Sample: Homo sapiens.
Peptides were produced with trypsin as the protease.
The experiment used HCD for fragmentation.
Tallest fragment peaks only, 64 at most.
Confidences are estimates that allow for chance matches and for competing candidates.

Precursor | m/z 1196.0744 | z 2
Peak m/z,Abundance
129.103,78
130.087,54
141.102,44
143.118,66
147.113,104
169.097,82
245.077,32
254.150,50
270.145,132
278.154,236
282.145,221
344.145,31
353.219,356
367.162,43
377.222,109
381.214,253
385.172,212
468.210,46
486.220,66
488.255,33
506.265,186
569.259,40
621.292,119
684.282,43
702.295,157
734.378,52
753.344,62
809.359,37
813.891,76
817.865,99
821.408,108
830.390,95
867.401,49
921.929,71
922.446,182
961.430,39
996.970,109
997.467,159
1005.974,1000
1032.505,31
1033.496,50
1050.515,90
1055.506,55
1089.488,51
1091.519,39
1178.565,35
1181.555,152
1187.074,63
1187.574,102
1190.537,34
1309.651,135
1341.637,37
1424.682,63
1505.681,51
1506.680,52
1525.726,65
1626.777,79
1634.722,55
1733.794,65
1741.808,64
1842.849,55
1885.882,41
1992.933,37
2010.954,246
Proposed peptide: [Gln->pyro-Glu]-QVAVPATDTTDKMQTSLDEVMK
Confidence in the match: 99%
Modifications: cyclisation to pyroglutamate on the N-terminus; Formula: C100H167N25O38S2; Intensity explained: 80%; Backbone bonds with an ion: 17 of 21; Protein match: Leucine-rich repeat-containing protein 4 (LRRC4, Q9HBW1); Species: Homo sapiens; Observed mass: 2390.134 Da
Peak assignments: 129.103 = y1-H2O | 130.087 = y1-NH3 | 141.102 = internal-PA-CO | 147.113 = y1 | 169.097 = internal-PA | 245.077 = internal-DE | 254.150 = a3 | 270.145 = internal-PAT | 278.154 = y2 | 282.145 = b3 | 344.145 = internal-DEV | 353.219 = a4 | 377.222 = y3 | 381.214 = b4 | 385.172 = internal-PATD | 486.220 = internal-PATDT | 488.255 = y4-H2O | 506.265 = y4 | 621.292 = y5 | 734.378 = y6 | 813.891 = y14^2 | 821.408 = y7 | 921.929 = y16^2 | 996.970 = y18-H2O^2 | 997.467 = y18-NH3^2 | 1005.974 = y18^2 | 1032.505 = y9-H2O | 1033.496 = y9-NH3 | 1050.515 = y9 | 1055.506 = y19^2 | 1181.555 = y10 | 1187.074 = precursor-H2O^2 | 1187.574 = precursor-NH3^2 | 1309.651 = y11 | 1341.637 = b13 | 1424.682 = y12 | 1525.726 = y13 | 1626.777 = y14 | 1741.808 = y15 | 1842.849 = y16 | 1885.882 = b18 | 1992.933 = y18-H2O | 2010.954 = y18